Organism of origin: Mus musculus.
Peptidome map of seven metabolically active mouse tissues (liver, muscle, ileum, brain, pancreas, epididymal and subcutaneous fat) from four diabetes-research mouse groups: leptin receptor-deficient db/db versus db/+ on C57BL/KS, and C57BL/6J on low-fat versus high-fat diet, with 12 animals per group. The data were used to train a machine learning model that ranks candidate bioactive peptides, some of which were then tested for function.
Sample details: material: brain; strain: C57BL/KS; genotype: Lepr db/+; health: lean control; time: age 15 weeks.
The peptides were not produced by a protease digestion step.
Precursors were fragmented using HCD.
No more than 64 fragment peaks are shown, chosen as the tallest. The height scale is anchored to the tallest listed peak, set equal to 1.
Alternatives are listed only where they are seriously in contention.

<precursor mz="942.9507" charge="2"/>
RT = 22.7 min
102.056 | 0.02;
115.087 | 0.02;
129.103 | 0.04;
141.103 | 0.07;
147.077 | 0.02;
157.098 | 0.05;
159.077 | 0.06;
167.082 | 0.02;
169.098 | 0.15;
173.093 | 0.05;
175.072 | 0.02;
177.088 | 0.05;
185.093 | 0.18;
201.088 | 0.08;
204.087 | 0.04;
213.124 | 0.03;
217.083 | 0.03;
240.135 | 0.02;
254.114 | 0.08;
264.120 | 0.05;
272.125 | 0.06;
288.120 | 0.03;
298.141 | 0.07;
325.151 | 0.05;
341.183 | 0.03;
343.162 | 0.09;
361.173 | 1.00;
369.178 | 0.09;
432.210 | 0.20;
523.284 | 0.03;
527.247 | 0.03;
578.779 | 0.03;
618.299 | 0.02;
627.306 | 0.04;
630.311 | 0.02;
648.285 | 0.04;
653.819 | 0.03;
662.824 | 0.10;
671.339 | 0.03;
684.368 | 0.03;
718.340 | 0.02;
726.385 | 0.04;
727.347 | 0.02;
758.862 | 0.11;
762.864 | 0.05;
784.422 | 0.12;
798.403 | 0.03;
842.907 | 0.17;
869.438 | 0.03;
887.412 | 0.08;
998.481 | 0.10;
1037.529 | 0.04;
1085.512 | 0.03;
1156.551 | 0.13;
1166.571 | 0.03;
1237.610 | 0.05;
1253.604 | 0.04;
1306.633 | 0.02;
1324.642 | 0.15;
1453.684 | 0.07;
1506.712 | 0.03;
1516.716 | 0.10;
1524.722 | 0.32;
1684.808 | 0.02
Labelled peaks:
177.088 → y2
264.120 → y3
361.173 → y4
432.210 → y5
648.285 → y7
887.412 → y10
1516.716 → y16
758.862 → y16²⁺
1684.808 → y18
842.907 → y18²⁺
201.088 → b2
298.141 → b3
369.178 → b4
998.481 → b10
1166.571 → b12
1237.610 → b13
1324.642 → b14
662.824 → b14²⁺
1453.684 → b15
727.347 → b15²⁺
1524.722 → b16
762.864 → b16²⁺
159.077 → y2-H2O
343.162 → y4-H2O
1306.633 → b14-H2O
653.819 → b14-H2O²⁺
718.340 → b15-H2O²⁺
1506.712 → b16-H2O
173.093 → a2
341.183 → a4
141.103 → int PA-CO
147.077 → int SS-CO
157.098 → int PS-CO
167.082 → int PS-H2O
169.098 → int PA
175.072 → int SS
185.093 → int PS
217.083 → int SE
240.135 → int PAA
254.114 → int PSS-H2O
272.125 → int PSS
288.120 → int ASE
527.247 → int PAASEA
630.311 → int PSSKET
102.056 → immonium E
Likeliest peptide: AEPAPSSKETPAASEAPSSA [almost certain]
PTMs: none; Theoretical neutral mass: 1883.8749 Da; Precursor mass error: +6.4 ppm; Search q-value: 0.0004; Protein match: Brain acid soluble protein 1 (Basp1, Q91XV3); Residues: 174-193; Protein's organism: Mus musculus; Observed mass: 1883.887 Da; Residues the ladder does not order: A1-E2, P5-T10, P11-A12, S19-A20